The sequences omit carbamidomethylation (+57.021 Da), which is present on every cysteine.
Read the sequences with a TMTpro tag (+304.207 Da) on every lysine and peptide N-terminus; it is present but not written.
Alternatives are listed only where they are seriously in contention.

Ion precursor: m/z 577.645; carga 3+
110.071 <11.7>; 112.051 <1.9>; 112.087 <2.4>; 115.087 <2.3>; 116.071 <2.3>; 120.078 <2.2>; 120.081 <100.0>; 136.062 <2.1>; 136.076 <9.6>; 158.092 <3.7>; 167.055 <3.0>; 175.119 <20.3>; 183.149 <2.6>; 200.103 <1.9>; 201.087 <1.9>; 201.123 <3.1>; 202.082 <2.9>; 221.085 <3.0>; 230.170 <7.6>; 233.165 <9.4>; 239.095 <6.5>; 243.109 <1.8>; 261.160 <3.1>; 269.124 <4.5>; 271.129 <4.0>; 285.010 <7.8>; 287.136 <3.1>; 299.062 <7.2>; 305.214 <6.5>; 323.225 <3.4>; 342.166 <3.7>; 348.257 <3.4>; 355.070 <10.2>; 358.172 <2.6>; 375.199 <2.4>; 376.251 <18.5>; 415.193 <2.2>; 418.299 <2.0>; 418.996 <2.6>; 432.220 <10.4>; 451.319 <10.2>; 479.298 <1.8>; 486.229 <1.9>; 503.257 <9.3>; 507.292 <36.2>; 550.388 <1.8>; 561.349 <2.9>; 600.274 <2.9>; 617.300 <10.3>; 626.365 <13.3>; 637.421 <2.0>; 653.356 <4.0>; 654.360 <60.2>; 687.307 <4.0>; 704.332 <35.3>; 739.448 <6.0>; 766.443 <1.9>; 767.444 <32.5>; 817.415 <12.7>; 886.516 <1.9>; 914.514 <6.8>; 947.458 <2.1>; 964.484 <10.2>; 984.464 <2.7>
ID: AMFIFLSNAGAER
Reliability: confident, 99%
Modified residues: only the fixed ones
Matched intensity: 78%
Bonds covered: 11 of 12
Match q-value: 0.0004
Taxon: Homo sapiens
Assigned peaks:
m/z 112.087: R-NH3 immonium
m/z 120.081: F immonium
m/z 158.092: y1-NH3
m/z 175.119: y1
m/z 200.103: AGA internal
m/z 201.087: AE internal
m/z 201.123: LS internal
m/z 202.082: SN internal
m/z 233.165: FI-CO internal
m/z 243.109: NAG internal
m/z 261.160: FI internal
m/z 287.136: y2-NH3
m/z 305.214: tag ion
m/z 348.257: a1
m/z 358.172: y3-NH3
m/z 375.199: y3
m/z 376.251: b1
m/z 415.193: y4-NH3
m/z 432.220: y4
m/z 479.298: a2
m/z 486.229: y5-NH3
m/z 503.257: y5
m/z 507.292: b2
m/z 600.274: y6-NH3
m/z 617.300: y6
m/z 626.365: a3
m/z 654.360: b3
m/z 687.307: y7-NH3
m/z 704.332: y7
m/z 739.448: a4
m/z 767.444: b4
m/z 817.415: y8
m/z 886.516: a5
m/z 914.514: b5
m/z 947.458: y9-NH3
m/z 964.484: y9

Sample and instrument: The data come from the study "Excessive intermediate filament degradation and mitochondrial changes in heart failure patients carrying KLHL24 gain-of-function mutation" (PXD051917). Species of origin: Homo sapiens. Digest: trypsin. Instrument and fragmentation method: Orbitrap Exploris 480, HCD.